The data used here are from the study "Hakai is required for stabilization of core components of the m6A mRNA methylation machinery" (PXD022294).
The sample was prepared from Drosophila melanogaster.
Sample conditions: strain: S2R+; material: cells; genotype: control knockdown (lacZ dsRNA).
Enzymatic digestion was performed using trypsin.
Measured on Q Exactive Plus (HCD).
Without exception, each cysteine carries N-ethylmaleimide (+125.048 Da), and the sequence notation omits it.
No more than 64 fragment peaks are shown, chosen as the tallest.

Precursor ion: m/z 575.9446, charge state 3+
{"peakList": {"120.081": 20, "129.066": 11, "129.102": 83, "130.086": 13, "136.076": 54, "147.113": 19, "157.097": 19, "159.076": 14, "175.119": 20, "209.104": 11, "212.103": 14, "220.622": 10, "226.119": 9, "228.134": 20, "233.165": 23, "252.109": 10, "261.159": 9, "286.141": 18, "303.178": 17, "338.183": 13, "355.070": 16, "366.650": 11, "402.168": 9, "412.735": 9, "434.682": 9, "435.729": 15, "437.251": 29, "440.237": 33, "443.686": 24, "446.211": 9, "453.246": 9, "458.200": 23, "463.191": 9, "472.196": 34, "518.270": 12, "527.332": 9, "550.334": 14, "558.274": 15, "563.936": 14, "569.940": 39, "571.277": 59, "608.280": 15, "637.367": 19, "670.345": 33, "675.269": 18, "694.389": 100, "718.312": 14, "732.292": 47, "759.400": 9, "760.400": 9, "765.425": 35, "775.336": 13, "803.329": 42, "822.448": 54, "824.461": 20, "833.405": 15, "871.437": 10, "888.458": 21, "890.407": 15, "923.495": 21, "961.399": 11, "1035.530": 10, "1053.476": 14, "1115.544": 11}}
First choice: RDNSSDGATGAGSIVYR (almost certain, 99%)
Formula: C69H112N24O28 | Calculated mass: 1724.8078 Da | Error: +2.4 ppm | Intensity explained: 47% | Bonds covered: 11 of 16 | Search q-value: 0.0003 | From protein: HECT-type E3 ubiquitin transferase (HUWE1, X2JF73) | Position in protein: 516-532 | Taxon: Drosophila melanogaster
Annotation: 129.066 internal GA, 136.076 immonium Y, 159.076 internal TG, 175.119 y1, 338.183 y2, 366.650 b7++, 402.168 b8++, 437.251 y3, 443.686 b9-H2O++, 453.246 y9-H2O++, 472.196 b10-H2O++, 550.334 y4, 569.940 precursor-H2O+++, 637.367 y5, 675.269 b6, 694.389 y6, 732.292 b7, 765.425 y7, 775.336 a8, 803.329 b8, 822.448 y8, 923.495 y9, 961.399 b10
Probable co-eluting peptide: GVEAHNPNAYVMHAGR [z=3] - 157.097 b2, 286.141 b3, 303.178 y3, 440.237 y4, 571.277 y5, 608.280 b6, 670.345 y6, 833.405 y7, 890.407 b9, 1053.476 b10, 1115.544 y10